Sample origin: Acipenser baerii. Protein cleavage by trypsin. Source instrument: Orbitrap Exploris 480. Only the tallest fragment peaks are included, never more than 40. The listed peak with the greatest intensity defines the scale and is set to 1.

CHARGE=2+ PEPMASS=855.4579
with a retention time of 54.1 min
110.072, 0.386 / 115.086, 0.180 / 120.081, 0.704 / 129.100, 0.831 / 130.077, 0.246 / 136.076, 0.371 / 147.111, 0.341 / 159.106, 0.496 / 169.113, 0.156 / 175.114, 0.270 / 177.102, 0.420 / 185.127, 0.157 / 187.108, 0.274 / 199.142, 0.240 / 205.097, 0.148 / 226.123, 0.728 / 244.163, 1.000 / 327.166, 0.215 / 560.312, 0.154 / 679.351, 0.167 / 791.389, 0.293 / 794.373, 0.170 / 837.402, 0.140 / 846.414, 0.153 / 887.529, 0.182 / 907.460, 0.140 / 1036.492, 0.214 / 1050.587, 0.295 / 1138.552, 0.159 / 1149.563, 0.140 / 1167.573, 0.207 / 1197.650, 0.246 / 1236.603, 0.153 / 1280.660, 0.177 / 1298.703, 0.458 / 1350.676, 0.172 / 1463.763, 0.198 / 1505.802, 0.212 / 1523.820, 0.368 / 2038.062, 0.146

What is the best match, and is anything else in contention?
1. SVPQTFYTTTNLIPK	0.99

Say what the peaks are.
244.163: y2 | 120.081: imm F | 1298.703: y11 | 136.076: imm Y | 1523.820: y13 | 147.111: y1 | 1050.587: y9 | 187.108: b2 | 1197.650: y10 | 327.166: PQT internal | 1505.802: y13-H2O | 887.529: y8

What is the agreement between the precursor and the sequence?
The m/z should be 855.4591 in theory, so the error is -1.4 ppm.

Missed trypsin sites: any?
No.